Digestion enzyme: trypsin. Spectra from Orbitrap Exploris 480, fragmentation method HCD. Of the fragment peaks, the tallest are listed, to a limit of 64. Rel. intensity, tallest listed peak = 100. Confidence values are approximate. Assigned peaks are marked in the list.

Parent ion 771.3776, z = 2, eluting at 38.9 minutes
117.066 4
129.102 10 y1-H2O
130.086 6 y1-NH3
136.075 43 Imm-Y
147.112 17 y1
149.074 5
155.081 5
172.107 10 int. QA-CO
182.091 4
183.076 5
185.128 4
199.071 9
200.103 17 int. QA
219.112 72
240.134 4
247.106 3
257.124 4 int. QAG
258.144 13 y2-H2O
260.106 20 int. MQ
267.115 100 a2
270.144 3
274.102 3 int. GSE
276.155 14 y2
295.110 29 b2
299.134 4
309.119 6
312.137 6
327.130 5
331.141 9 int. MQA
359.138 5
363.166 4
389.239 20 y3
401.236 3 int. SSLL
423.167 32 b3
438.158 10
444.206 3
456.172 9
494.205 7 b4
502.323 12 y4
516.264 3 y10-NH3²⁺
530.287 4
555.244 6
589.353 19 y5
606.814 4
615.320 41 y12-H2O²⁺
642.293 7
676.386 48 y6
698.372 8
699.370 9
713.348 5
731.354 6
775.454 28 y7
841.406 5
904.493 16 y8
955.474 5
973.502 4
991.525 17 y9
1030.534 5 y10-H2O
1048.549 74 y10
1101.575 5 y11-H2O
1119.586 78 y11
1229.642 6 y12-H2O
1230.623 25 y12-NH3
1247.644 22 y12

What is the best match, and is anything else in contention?
YMQAGSEVSSLLEK [secure]